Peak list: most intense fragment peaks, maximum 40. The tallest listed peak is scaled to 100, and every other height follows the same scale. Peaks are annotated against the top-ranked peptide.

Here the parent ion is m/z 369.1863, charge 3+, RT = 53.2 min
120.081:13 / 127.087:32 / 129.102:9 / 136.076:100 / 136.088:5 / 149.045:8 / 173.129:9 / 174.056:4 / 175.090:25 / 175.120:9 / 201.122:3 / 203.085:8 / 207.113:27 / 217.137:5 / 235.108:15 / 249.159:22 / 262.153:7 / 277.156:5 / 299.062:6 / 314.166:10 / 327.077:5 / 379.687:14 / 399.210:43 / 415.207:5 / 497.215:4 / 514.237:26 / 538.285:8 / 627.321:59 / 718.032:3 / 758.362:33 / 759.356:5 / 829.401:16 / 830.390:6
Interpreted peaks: immonium Y (136.076), internal-AM-CO (175.090), y1 (175.120), internal-AM (203.085), internal-YA-CO (207.113), internal-YA (235.108), a2 (249.159), y2 (262.153), b2 (277.156), y5^2+ (314.166), y6^2+ (379.687), y3 (399.210), y7^2+ (415.207), y4-NH3 (497.215), y4 (514.237), y5 (627.321), y6 (758.362), y7 (829.401)
Candidate: LYAMLDHSR
Confidence in the match: firm
Monoisotopic mass: 1104.5386 Da
Precursor mass error: -1.4 ppm
Matched intensity: 78%
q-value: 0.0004
Source protein: Myelin protein P0 (Mpz, P27573)
Protein positions: 219-227
Neutral mass: 1104.537 Da

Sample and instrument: The biological source of the sample is Mus musculus. The digest was prepared with trypsin. Setup: Orbitrap Exploris 480, HCD.